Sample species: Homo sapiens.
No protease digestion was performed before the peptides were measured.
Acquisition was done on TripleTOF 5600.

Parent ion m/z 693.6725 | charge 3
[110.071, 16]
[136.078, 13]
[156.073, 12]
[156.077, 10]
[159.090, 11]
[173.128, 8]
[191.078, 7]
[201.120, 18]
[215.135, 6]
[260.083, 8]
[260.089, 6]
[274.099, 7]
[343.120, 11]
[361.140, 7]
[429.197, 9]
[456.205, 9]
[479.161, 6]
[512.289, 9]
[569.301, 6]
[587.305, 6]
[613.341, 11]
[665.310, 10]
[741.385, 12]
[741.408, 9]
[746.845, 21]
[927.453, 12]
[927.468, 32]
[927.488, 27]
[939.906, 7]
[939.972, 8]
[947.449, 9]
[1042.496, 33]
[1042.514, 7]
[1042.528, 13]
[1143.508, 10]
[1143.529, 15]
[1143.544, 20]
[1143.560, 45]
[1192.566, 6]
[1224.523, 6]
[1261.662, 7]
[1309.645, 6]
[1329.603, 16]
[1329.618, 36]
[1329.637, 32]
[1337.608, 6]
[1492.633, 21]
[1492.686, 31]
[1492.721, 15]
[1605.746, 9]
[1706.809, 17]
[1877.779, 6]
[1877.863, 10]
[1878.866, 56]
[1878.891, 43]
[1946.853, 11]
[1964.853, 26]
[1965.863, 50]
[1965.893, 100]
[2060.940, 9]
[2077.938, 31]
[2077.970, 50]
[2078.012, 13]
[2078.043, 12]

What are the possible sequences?
1) LSGDTLYWTDWQTRSIH [99%]

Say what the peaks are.
y1 = 156.077, y4 = 512.289, y5 = 613.341, y6 = 741.408, y7 = 927.488, y8 = 1042.514, y9 = 1143.560, y10 = 1329.637, y10^2 = 665.310, y11 = 1492.686, y11^2 = 746.845, y13 = 1706.809, y15 = 1878.866, y16 = 1965.893, b2 = 201.120, b6 = 587.305, b5-H2O = 456.205, b6-H2O = 569.301, a2 = 173.128, int SGD = 260.089, Imm-H = 110.071, Imm-Y = 136.078, Imm-W = 159.090

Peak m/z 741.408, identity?
At m/z 741.408: y6, corresponding to the last 6 residues (QTRSIH), charge 1+.

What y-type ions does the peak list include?
y1, y4, y5, y6, y7, y8, y9, y10, y11, y13, y15 and y16.